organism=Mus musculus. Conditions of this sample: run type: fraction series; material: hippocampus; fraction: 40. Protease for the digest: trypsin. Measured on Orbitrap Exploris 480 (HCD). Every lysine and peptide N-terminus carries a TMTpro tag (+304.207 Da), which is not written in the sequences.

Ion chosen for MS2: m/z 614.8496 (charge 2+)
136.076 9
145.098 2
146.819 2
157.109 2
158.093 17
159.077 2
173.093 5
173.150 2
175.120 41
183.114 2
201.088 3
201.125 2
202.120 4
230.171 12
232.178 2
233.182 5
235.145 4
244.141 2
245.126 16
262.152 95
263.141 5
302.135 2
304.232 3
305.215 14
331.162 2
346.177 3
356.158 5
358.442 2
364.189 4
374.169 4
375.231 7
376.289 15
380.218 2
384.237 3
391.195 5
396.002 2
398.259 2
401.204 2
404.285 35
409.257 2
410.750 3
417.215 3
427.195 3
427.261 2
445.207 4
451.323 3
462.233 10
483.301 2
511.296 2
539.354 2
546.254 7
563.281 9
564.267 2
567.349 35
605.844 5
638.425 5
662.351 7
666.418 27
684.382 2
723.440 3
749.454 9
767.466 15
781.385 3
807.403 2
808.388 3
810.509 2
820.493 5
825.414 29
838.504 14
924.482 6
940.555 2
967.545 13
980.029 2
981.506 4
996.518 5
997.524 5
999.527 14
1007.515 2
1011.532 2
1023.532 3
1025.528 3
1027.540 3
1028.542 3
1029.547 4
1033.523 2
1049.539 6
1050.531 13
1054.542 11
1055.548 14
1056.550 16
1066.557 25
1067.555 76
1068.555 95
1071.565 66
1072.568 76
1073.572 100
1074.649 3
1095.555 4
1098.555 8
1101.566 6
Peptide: VYVTAESR
Confidence: very strong
Other contenders: n/a
Theoretical neutral mass: 1227.6784 Da; Precursor error: +5.1 ppm; Cleavages seen: 7 of 7; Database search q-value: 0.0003; Protein match: Tyrosine-protein kinase ABL2 (Abl2, Q4JIM5); Species: Mus musculus; Order not shown by the fragments: none
Fragment ions:
m/z 262.152: y2
m/z 175.120: y1
m/z 404.285: b1
m/z 567.349: b2
m/z 825.414: y7
m/z 666.418: b3
m/z 158.093: y1-17
m/z 245.126: y2-17
m/z 767.466: b4
m/z 376.289: a1
m/z 838.504: b5
m/z 305.215: intact tag
m/z 967.545: b6
m/z 462.233: y4
m/z 563.281: y5
m/z 749.454: b4-18
m/z 136.076: imm. Y
m/z 662.351: y6
m/z 546.254: y5-17
m/z 391.195: y3
m/z 638.425: a3
m/z 820.493: b5-18
m/z 605.844: p-18^2
m/z 445.207: y4-17
m/z 374.169: y3-17
m/z 364.189: YVT internal
m/z 346.177: YVT-18 internal
m/z 808.388: y7-17
m/z 539.354: a2
m/z 807.403: y7-18
m/z 244.141: y2-18
m/z 302.135: TAE internal
m/z 810.509: a5
m/z 401.204: VTAE internal
m/z 157.109: y1-18